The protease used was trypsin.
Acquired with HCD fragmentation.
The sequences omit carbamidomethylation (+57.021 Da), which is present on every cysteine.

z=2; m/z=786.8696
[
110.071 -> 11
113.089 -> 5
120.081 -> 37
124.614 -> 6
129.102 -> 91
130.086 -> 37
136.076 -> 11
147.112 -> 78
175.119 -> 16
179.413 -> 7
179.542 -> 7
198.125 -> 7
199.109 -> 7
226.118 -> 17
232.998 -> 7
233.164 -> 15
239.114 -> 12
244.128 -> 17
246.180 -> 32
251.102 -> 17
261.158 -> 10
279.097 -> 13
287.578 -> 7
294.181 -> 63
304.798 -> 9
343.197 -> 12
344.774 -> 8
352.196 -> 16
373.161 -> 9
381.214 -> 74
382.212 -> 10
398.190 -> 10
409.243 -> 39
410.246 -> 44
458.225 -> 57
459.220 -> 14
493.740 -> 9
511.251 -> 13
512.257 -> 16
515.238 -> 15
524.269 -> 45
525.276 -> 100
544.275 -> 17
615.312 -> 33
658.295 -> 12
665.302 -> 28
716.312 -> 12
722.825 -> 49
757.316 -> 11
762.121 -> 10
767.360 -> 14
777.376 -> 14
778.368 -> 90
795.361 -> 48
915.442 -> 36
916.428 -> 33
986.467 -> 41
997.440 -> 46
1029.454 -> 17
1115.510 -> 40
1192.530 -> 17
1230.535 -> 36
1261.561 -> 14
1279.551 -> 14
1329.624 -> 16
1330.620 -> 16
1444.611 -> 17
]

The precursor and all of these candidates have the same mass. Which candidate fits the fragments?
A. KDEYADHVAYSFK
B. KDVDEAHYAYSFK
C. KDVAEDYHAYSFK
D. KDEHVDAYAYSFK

Which one? B, KDVDEAHYAYSFK.

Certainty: 99%
Fragment assignments: 129.102 = y1-H2O; 778.368 = y6; 147.112 = y1; 381.214 = y3; 294.181 = y2; 458.225 = b4; 722.825 = y12^2; 795.361 = b7; 986.467 = y8; 1115.510 = y9; 130.086 = y1-NH3; 120.081 = F immonium; 1230.535 = y10; 915.442 = y7; 615.312 = y5; 665.302 = y11^2; 1029.454 = b9; 226.118 = b2-H2O; 544.275 = y4; 1444.611 = y12; 1192.530 = b10; 251.102 = int(YS); 244.128 = b2; 1330.620 = y11+i; 1329.624 = y11; 515.238 = b9^2; 1261.561 = b11-H2O; 1279.551 = b11; 658.295 = b6; 343.197 = b3; 110.071 = H immonium; 136.076 = Y immonium; 398.190 = b7^2; 493.740 = y8^2